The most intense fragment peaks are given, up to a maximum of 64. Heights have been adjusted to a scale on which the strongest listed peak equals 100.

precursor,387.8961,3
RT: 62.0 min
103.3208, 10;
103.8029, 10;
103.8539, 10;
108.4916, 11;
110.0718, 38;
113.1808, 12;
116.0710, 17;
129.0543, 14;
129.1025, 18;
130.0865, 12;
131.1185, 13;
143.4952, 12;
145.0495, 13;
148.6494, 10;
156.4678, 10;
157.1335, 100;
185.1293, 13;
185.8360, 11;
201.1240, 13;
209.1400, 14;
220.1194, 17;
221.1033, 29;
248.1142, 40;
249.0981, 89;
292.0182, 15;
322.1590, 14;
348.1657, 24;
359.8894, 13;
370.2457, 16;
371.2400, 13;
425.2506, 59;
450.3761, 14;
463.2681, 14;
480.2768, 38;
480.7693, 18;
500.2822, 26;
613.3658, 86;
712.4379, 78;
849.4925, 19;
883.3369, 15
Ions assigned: 116.07 (y1 +P) | 371.24 (y3 +RV) | 500.28 (y4 +E) | 613.37 (y5 +L) | 712.44 (y6 +V) | 849.49 (y7 +H) | 425.25 (y7++) | 185.13 (b2 +AL) | 480.28 (y8-H2O++) | 480.77 (y8-NH3++) | 157.13 (a2) | 110.07 (imm(H))
Proposed sequence: ALQHVLERVP 99%
Mods: none; Mass error: -0.1 ppm; Intensity explained: 51%; Backbone bonds with an ion: 7 of 9; Protein match: AT3g23700/MYM9_3 (SRRP1, Q9LK47); Neutral mass: 1160.666 Da

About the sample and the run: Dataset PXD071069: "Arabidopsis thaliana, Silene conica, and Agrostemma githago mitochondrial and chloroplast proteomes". Recorded for this sample: organism: Arabidopsis thaliana; strain: Col-0; material: purified chloroplasts from rosette leaves; time: about 9 weeks after sowing; medium: potting mix, short day (10 h light); extract: PreOmics iST lysis, S-trap tryptic digest. Peptides were generated by digestion with trypsin. Data were collected with HCD fragmentation on Q Exactive HF.